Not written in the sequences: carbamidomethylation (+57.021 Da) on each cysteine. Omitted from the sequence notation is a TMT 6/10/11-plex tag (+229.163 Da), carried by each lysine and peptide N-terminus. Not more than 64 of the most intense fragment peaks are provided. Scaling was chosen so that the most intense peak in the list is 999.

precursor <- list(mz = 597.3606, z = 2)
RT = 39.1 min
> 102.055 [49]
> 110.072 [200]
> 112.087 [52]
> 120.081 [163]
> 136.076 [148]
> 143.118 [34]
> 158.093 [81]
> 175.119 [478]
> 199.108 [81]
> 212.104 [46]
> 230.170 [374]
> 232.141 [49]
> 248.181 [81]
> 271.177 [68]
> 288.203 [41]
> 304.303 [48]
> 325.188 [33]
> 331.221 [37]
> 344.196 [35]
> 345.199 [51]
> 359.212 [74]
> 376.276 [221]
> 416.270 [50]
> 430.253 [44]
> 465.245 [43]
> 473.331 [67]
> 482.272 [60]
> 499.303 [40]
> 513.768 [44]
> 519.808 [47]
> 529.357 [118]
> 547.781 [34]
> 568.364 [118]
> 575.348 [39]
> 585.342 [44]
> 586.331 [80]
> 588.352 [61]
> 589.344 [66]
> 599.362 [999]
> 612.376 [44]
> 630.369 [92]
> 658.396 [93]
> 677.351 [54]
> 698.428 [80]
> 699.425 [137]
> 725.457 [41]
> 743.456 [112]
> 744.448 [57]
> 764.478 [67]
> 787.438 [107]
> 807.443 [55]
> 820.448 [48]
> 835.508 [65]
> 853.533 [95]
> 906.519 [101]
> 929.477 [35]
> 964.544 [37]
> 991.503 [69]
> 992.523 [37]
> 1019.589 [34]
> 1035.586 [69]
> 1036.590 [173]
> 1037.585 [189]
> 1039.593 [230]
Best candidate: EAVTLYLR
Conf.: 99%
Formula: C52[13C]4H93N12[15N]O15 | Theoretical neutral mass: 1192.7019 Da | Precursor mass error: +4.0 ppm | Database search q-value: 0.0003 | Source protein: F-box protein 38 (Fbxo38, D3ZIK8) | Position in protein: 62-69 | Stretches of unproven order: V3-T4
Matched peaks:
> 102.055 [49] [imm(E)]
> 110.072 [200] [?]
> 112.087 [52] [imm(R-NH3)]
> 120.081 [163] [?]
> 136.076 [148] [imm(Y)]
> 143.118 [34] [?]
> 158.093 [81] [y1-NH3]
> 175.119 [478] [y1]
> 199.108 [81] [?]
> 212.104 [46] [?]
> 230.170 [374] [whole tag]
> 232.141 [49] [?]
> 248.181 [81] [?]
> 271.177 [68] [y2-NH3]
> 288.203 [41] [y2]
> 304.303 [48] [?]
> 325.188 [33] [?]
> 331.221 [37] [a1]
> 344.196 [35] [?]
> 345.199 [51] [?]
> 359.212 [74] [b1]
> 376.276 [221] [?]
> 416.270 [50] [?]
> 430.253 [44] [b2]
> 465.245 [43] [?]
> 473.331 [67] [?]
> 482.272 [60] [?]
> 499.303 [40] [?]
> 513.768 [44] [?]
> 519.808 [47] [?]
> 529.357 [118] [?]
> 547.781 [34] [?]
> 568.364 [118] [?]
> 575.348 [39] [?]
> 585.342 [44] [?]
> 586.331 [80] [?]
> 588.352 [61] [prec-H2O++]
> 589.344 [66] [?]
> 599.362 [999] [?]
> 612.376 [44] [?]
> 630.369 [92] [b4]
> 658.396 [93] [?]
> 677.351 [54] [?]
> 698.428 [80] [?]
> 699.425 [137] [?]
> 725.457 [41] [?]
> 743.456 [112] [b5]
> 744.448 [57] [?]
> 764.478 [67] [y6]
> 787.438 [107] [?]
> 807.443 [55] [?]
> 820.448 [48] [?]
> 835.508 [65] [y7]
> 853.533 [95] [?]
> 906.519 [101] [b6]
> 929.477 [35] [?]
> 964.544 [37] [?]
> 991.503 [69] [?]
> 992.523 [37] [?]
> 1019.589 [34] [b7]
> 1035.586 [69] [?]
> 1036.590 [173] [?]
> 1037.585 [189] [?]
> 1039.593 [230] [?]

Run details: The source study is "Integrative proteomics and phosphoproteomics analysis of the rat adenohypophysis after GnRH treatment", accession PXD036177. The sample is from Rattus norvegicus. Sample details: material: adenohypophysis; multiplexed conditions: negative control and GnRH (gonadorelin) treated. Peptides were produced with trypsin as the protease. The mass spectrometer used was Q Exactive HF, with HCD as the fragmentation method.